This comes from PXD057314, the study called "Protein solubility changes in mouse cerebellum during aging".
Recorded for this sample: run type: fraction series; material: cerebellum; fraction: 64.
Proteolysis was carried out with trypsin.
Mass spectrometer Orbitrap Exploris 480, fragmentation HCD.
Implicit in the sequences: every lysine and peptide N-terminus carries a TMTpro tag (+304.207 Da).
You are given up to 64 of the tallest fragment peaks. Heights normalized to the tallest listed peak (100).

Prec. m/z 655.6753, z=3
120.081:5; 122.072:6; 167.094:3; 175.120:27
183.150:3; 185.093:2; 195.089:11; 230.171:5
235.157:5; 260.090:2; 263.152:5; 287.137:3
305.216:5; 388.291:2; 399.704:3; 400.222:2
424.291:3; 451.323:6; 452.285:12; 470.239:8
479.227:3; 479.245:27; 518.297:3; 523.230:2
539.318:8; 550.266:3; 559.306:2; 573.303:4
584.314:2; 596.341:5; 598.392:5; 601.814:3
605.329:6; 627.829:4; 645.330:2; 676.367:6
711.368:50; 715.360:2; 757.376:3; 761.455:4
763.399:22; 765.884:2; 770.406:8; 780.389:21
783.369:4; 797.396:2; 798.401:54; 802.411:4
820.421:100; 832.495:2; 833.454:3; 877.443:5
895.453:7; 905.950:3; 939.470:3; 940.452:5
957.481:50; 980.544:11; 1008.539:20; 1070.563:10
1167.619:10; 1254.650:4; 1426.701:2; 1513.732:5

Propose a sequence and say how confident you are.
FSGDSPIHGSASTLER
Chance of being right: 99%

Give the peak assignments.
{"120.081": "immonium F", "167.094": "HG-CO internal", "175.120": "y1", "185.093": "SP internal", "195.089": "HG internal", "260.090": "SGD internal", "287.137": "y2-NH3", "305.216": "whole tag", "400.222": "y3-NH3", "424.291": "a1", "452.285": "b1", "470.239": "y9-H2O++", "479.245": "y9++", "518.297": "y4", "539.318": "b2", "573.303": "b8++", "584.314": "y11++", "596.341": "b3", "601.814": "b9++", "605.329": "y5", "627.829": "y12++", "645.330": "b10++", "676.367": "y6", "711.368": "b4", "715.360": "b12-H2O++", "757.376": "y15++", "763.399": "y7", "765.884": "b13-H2O++", "770.406": "a5", "780.389": "b5-H2O", "798.401": "b5", "802.411": "y8-H2O", "820.421": "y8", "877.443": "b6-H2O", "895.453": "b6", "939.470": "y9-H2O", "940.452": "y9-NH3", "957.481": "y9", "980.544": "a7", "1008.539": "b7", "1070.563": "y10", "1167.619": "y11", "1254.650": "y12", "1426.701": "y14", "1513.732": "y15"}

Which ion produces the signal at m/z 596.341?
m/z 596.341 is identified as b3, representing the first 3 residues (FSG), charge 1+.